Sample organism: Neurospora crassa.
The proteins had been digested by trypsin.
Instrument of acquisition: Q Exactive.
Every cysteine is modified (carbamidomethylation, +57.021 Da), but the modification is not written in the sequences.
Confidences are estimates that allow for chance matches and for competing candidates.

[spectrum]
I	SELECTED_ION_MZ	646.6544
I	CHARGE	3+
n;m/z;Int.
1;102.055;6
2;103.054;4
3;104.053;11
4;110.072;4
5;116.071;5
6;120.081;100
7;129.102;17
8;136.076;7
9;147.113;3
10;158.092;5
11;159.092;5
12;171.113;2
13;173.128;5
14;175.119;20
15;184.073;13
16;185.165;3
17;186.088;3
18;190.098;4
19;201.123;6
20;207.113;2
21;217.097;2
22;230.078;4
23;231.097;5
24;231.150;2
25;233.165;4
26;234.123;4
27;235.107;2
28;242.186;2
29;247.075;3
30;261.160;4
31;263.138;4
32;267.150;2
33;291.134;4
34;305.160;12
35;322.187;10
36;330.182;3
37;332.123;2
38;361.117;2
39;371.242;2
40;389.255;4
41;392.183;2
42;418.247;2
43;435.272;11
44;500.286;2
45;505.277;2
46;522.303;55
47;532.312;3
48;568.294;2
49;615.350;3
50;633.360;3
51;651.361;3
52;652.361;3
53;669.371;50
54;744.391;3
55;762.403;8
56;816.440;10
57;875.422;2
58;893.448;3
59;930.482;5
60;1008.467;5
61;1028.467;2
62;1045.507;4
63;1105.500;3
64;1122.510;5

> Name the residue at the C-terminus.
R (arginine).

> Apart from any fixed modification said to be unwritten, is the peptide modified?
Yes. Present: methylation on E4.

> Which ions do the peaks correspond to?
{"175.119": "y1 +R", "322.187": "y2 +F", "435.272": "y3 +L", "522.303": "y4 +S", "669.371": "y5 +F", "816.440": "y6 +F", "930.482": "y7 +N", "1045.507": "y8 +D", "242.186": "b2 +KL", "389.255": "b3 +F", "532.312": "b4 +E[Methyl]", "633.360": "b5 +T", "762.403": "b6 +E", "893.448": "b7 +M", "1008.467": "b8 +D", "1122.510": "b9 +N", "158.092": "y1-NH3", "305.160": "y2-NH3", "418.247": "y3-NH3", "505.277": "y4-NH3", "651.361": "y5-H2O", "371.242": "b3-H2O", "615.350": "b5-H2O", "744.391": "b6-H2O", "173.128": "SL-CO internal", "201.123": "SL internal", "207.113": "FS-CO internal", "217.097": "FS-H2O internal", "230.078": "DN internal", "231.097": "TE internal", "233.165": "LF-CO internal", "235.107": "FS internal", "247.075": "MD internal", "261.160": "LF internal", "263.138": "FE[Methyl]-CO internal", "291.134": "FE[Methyl] internal", "361.117": "MDN internal", "392.183": "FE[Methyl]T internal", "102.055": "Imm-E", "104.053": "Imm-M", "120.081": "Imm-F"}

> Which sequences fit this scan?
KLFE[Methyl]TEMDNFFSLFR
How sure: strong

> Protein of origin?
UTP--glucose-1-phosphate uridylyltransferase (NCU02797, Q7SEL5), residues 66 to 80.

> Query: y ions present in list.
y1, y2, y3, y4, y5, y6, y7 and y8.

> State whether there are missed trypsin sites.
1, C-terminal to K1.